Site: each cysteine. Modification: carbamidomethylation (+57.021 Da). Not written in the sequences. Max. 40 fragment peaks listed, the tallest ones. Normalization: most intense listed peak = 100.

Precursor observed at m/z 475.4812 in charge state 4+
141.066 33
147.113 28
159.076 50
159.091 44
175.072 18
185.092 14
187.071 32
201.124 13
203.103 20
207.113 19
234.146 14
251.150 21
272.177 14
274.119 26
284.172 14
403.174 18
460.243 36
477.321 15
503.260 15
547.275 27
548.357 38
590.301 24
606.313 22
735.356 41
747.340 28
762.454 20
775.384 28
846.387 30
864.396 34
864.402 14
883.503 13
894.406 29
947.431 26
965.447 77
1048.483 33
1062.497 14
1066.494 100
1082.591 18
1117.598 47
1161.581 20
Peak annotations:
147.11 y(1) +K
284.17 y(2) +H
606.31 y(5) +GHQ
735.36 y(6) +E
864.40 y(7) +E
965.45 y(8) +T
1066.49 y(9) +T
187.07 b(2) +GE
846.39 y(7)-H2O
947.43 y(8)-H2O
1048.48 y(9)-H2O
159.08 a(2)
185.09 internal-TT-H2O
203.10 internal-TT
274.12 internal-SW
159.09 W immonium
Top hit: GEFSWLLTTEEGHQHK [99%]
Modified residues: none; Molecular formula: C85H123N23O27; Matched intensity: 52%; Backbone bonds with an ion: 8 of 15; Measured neutral mass: 1897.896 Da; Order not fixed by the main ion series: G1-E2, F3-L7, G12-Q14

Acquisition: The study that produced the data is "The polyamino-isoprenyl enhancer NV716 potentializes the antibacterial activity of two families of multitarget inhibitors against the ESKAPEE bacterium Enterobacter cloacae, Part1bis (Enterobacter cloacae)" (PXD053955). Species: Enterobacter cloacae. Sample conditions: strain: ATCC 23355; material: cell lysate; extract: streptavidin enrichment of click-labelled proteins. Enzymatic digestion was performed using trypsin. Recorded on Q Exactive Plus. Fragment m/z values are singly charged equivalents where a charge could be assigned, and as recorded otherwise.